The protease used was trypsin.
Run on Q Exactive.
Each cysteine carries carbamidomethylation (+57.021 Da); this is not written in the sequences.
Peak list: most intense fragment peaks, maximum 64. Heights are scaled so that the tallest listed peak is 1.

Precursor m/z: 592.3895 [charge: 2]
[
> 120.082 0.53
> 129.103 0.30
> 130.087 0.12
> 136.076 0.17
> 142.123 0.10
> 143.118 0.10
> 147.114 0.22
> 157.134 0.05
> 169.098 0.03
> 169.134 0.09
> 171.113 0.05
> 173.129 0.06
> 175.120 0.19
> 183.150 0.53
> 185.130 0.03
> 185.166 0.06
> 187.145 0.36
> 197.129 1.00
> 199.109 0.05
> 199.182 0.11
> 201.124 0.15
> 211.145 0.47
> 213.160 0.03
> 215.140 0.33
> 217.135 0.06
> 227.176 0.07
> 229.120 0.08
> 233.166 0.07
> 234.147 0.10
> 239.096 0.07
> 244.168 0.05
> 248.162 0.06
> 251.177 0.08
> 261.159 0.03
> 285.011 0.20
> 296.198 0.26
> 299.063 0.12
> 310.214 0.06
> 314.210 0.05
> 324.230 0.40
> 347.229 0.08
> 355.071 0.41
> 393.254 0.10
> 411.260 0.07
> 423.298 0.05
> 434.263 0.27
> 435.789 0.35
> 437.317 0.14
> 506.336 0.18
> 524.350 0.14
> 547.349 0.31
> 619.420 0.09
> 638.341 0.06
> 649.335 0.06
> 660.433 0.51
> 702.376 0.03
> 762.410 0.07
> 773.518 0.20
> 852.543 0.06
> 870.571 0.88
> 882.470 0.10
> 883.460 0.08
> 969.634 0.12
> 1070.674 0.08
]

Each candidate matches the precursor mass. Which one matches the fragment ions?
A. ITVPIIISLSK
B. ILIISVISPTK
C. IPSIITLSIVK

Best fit: A
Matched ions (b and y): 15 for A, 4 for B and 7 for C.

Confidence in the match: high, 99%
Fragment assignments:
ion	m/z
y1	147.114
y2	234.147
y3	347.229
y4	434.263
y5	547.349
y6	660.433
y7	773.518
y8	870.571
y8^2	435.789
y9	969.634
y10	1070.674
b2	215.140
b3	314.210
b4	411.260
b5	524.350
y1-H2O	129.103
y1-NH3	130.087
b2-H2O	197.129
b3-H2O	296.198
b4-H2O	393.254
b5-H2O	506.336
b6-H2O	619.420
a2	187.145
int TV-CO	173.129
int PI-CO	183.150
int II-CO	199.182
int TV	201.124
int PI	211.145
int II	227.176
int VPI	310.214
int PII	324.230
int VPII	423.298
int PIII	437.317